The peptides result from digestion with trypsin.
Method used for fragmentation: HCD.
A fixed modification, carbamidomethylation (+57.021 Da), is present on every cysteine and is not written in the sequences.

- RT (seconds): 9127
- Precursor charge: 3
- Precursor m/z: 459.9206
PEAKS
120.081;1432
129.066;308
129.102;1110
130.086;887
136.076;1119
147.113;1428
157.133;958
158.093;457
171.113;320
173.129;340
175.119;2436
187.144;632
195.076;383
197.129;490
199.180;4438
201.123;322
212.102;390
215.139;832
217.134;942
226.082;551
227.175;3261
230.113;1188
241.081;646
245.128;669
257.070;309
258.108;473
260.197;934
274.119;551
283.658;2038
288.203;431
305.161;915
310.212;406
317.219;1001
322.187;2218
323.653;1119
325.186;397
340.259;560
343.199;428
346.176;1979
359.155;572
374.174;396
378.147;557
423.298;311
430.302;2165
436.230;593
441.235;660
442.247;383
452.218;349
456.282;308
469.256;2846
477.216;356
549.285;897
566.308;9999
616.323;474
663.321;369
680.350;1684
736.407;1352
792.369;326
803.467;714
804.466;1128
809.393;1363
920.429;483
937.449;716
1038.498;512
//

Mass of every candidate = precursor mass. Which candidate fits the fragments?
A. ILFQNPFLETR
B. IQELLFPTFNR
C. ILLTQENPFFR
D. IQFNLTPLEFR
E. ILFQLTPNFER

Answer: C
Matching b and y ions: 2 for A, 2 for B, 11 for C, 2 for D and 2 for E.

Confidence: high, 99%
Fragment assignments:
120.081 → immonium F
158.093 → y1-NH3
175.119 → y1
187.144 → LT-CO internal
197.129 → LT-H2O internal
199.180 → a2
212.102 → NP internal
215.139 → LT internal
217.134 → PF-CO internal
227.175 → b2
230.113 → TQ internal
245.128 → PF internal
258.108 → QE internal
283.658 → y4++
305.161 → y2-NH3
322.187 → y2
325.186 → LTQ-H2O internal
340.259 → b3
343.199 → LTQ internal
359.155 → TQE internal
423.298 → b4-H2O
456.282 → LLTQ internal
469.256 → y3
549.285 → y4-NH3
566.308 → y4
663.321 → y5-NH3
680.350 → y5
792.369 → y6-NH3
809.393 → y6
920.429 → y7-NH3
937.449 → y7
1038.498 → y8